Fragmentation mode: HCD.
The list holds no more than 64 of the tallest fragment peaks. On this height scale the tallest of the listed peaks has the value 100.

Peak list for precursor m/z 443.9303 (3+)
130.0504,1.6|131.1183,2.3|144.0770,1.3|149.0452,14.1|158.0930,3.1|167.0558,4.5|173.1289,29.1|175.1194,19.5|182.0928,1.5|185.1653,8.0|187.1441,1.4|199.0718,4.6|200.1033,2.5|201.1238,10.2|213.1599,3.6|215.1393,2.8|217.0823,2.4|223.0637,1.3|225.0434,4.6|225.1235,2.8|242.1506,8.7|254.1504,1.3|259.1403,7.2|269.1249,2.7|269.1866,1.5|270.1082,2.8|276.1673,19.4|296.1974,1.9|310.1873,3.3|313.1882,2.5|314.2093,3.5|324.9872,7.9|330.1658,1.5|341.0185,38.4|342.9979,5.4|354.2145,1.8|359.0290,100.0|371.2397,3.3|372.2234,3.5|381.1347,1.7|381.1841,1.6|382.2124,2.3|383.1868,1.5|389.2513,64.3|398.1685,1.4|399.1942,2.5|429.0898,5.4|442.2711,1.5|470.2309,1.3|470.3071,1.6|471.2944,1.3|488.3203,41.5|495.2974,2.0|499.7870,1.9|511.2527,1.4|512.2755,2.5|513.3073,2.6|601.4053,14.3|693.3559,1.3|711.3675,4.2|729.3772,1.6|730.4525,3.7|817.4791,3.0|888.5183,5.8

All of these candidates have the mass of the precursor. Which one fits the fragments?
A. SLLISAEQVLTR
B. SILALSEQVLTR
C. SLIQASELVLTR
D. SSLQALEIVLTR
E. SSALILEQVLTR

Answer: C

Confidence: 99%
Explained peaks: 389.2513 (y3) | 488.3203 (y4) | 173.1289 (a2) | 175.1194 (y1) | 276.1673 (y2) | 601.4053 (y5) | 201.1238 (b2) | 242.1506 (internal-IQ) | 185.1653 (internal-LV-CO) | 259.1403 (y2-NH3) | 888.5183 (y8) | 199.0718 (internal-SE-H2O) | 711.3675 (b7-H2O) | 730.4525 (y6) | 213.1599 (internal-LV) | 372.2234 (y3-NH3) | 314.2093 (b3) | 371.2397 (y3-H2O) | 158.0930 (y1-NH3) | 817.4791 (y7) | 215.1393 (internal-LT) | 513.3073 (b5) | 313.1882 (internal-IQA) | 200.1033 (internal-QA) | 217.0823 (internal-SE) | 495.2974 (b5-H2O) | 296.1974 (b3-H2O) | 499.7870 (y9-H2O²⁺) | 729.3772 (b7) | 470.3071 (y4-H2O) | 330.1658 (internal-SEL) | 442.2711 (b4) | 187.1441 (internal-LT-CO) | 471.2944 (y4-NH3)